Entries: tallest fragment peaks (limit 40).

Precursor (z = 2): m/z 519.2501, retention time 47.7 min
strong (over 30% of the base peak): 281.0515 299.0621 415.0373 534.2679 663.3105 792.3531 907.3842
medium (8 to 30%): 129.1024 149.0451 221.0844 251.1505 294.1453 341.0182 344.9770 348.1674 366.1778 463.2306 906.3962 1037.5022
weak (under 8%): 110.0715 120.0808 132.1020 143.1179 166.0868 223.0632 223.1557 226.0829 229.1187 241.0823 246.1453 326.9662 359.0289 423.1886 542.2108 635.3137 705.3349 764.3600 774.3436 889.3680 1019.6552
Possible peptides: {"HLDPAEENL": "very strong, 99%"}
Calculated monoisotopic mass: 1036.4825 Da; Bonds covered: 7 of 8; Protein's organism: Homo sapiens; Observed mass: 1036.486 Da
Fragment matches: imm H (110.0715) | y1 (132.1020) | a2 (223.1557) | y2-NH3 (229.1187) | y2 (246.1453) | b2 (251.1505) | b3-H2O (348.1674) | b3 (366.1778) | b4 (463.2306) | b5 (534.2679) | a6 (635.3137) | b6 (663.3105) | a7 (764.3600) | b7-H2O (774.3436) | b7 (792.3531) | b8-NH3 (889.3680) | b8 (906.3962)

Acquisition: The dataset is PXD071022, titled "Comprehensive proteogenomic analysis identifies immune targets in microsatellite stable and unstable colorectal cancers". Sample origin: Homo sapiens. Keep in mind that nobody digested this sample with a protease before measuring it. Measured on Orbitrap Ascend.